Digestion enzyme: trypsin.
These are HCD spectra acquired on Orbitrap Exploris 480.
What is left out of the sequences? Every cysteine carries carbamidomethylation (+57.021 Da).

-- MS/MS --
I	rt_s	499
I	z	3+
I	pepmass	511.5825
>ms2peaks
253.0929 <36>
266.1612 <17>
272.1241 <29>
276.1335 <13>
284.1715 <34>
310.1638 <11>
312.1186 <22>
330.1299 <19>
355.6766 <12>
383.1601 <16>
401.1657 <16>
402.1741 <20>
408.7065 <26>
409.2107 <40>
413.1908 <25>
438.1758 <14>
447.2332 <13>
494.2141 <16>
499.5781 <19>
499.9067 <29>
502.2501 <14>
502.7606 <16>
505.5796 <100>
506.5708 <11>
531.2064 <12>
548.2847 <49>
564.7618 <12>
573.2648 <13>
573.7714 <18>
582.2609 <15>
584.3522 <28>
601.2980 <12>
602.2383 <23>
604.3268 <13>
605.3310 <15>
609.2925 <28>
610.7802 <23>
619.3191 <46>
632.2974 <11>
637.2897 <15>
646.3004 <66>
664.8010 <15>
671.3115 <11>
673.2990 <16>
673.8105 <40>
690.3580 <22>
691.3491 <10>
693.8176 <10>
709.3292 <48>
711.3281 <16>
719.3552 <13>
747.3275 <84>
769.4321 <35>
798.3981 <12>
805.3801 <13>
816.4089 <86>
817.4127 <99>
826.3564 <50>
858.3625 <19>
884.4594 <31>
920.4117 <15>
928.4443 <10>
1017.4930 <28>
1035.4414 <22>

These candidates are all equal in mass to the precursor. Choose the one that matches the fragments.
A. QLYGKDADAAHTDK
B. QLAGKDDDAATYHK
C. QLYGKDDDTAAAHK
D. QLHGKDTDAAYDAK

Candidate B, QLAGKDDDAATYHK. Matched b and y ions stand at 3 for A, 12 for B, 4 for C and 2 for D.

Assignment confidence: secure
Annotated peaks: y2 at 284.1715, y3 at 447.2332, y4 at 548.2847, y5 at 619.3191, y5^2 at 310.1638, y6 at 690.3580, y7 at 805.3801, y8 at 920.4117, y9 at 1035.4414, y11^2 at 610.7802, y12^2 at 646.3004, b13^2 at 693.8176, y2-H2O at 266.1612, y10-H2O^2 at 573.2648, y12-H2O^2 at 637.2897, b7-NH3 at 711.3281, b7-H2O^2 at 355.6766, b8-NH3 at 826.3564, b8-H2O^2 at 413.1908, p-H2O^3 at 505.5796, internal TYH at 402.1741, y10-H2O^2+i at 573.7714
Likely co-fragmented peptide: HDGQPLAQR, 2+, precursor 511.26. Ions: b2 at 253.0929, b4 at 438.1758, y5 at 584.3522, y7 at 769.4321, y8 at 884.4594